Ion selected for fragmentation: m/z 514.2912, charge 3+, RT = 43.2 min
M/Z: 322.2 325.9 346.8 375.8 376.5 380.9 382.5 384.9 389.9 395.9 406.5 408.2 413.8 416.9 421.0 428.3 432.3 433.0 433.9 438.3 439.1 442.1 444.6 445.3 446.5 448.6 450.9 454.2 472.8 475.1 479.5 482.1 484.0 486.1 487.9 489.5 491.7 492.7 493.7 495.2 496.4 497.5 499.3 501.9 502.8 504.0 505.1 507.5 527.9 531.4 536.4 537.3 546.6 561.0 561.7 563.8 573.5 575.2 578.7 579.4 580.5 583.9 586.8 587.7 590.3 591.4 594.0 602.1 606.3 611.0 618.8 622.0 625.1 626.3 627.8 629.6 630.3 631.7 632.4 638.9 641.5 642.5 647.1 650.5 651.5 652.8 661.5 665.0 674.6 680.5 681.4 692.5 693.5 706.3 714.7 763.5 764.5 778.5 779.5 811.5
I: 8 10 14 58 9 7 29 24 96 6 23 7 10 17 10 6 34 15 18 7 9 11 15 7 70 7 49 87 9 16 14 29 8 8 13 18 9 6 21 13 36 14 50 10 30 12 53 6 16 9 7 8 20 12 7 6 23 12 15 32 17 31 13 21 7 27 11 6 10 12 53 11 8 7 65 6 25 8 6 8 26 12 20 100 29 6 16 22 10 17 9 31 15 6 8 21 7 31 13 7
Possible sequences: {"LERLEHLAEKFR": 0.99}
Monoisotopic mass: 1539.8522 Da; Error: -0.3 ppm; Share of listed intensity explained: 31%; Bonds covered: 7 of 11; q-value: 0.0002; From protein: Alpha-actinin-2 (Actn2, Q9JI91); Observed mass: 1539.852 Da; Stretches of unproven order: E2-E5, F11-R12
Fragment assignments:
ion	m/z
y2	322.2
y6^2	382.5
b6^2	389.9
y3-H2O	432.3
b7^2	446.5
y7^2	450.9
b8^2	482.1
b9^2	546.6
y4	579.4
b5	641.5
b5+i	642.5
y5	650.5
y5+i	651.5
y11^2	714.7
y6	763.5
y6+i	764.5
b6	778.5
b6+i	779.5

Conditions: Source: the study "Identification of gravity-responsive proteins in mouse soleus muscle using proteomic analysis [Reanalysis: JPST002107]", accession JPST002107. Organism: Mus musculus. The protein sample was treated with trypsin for digestion. Note that the data were acquired on LTQ Orbitrap Elite with CID fragmentation. MS2 resolution: low (0.5 m/z tolerance).